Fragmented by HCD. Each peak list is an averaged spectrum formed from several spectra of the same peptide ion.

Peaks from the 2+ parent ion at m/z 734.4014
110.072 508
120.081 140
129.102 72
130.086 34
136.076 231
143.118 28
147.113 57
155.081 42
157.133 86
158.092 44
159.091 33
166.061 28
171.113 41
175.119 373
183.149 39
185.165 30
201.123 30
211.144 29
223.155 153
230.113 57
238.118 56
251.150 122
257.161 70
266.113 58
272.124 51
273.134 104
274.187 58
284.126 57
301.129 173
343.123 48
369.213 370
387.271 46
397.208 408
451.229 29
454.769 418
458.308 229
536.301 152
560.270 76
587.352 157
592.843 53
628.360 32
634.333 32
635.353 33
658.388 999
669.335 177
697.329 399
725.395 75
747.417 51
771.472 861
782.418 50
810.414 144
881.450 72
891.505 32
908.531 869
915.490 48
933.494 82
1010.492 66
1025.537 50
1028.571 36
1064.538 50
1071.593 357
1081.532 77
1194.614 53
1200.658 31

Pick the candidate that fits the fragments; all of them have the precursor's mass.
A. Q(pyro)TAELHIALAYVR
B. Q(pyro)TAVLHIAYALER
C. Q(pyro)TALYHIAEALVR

Candidate C.

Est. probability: 0.99
Peak identities:
110.07 immonium H
136.08 immonium Y
158.09 y1-NH3
175.12 y1
223.16 HI-CO internal
251.15 HI internal
257.16 y2-NH3
266.11 b3-H2O
272.12 AEA internal
273.13 YH-CO internal
274.19 y2
284.13 b3
301.13 YH internal
369.21 a4
387.27 y3
397.21 b4
451.23 HIAE internal
454.77 y8²⁺
458.31 y4
536.30 y9²⁺
560.27 b5
587.35 y5
592.84 y10²⁺
628.36 y11²⁺
658.39 y6
669.34 a6
697.33 b6
725.40 prec-H2O²⁺
771.47 y7
782.42 a7
810.41 b7
881.45 b8
891.51 y8-NH3
908.53 y8
1010.49 b9
1071.59 y9
1081.53 b10
1194.61 b11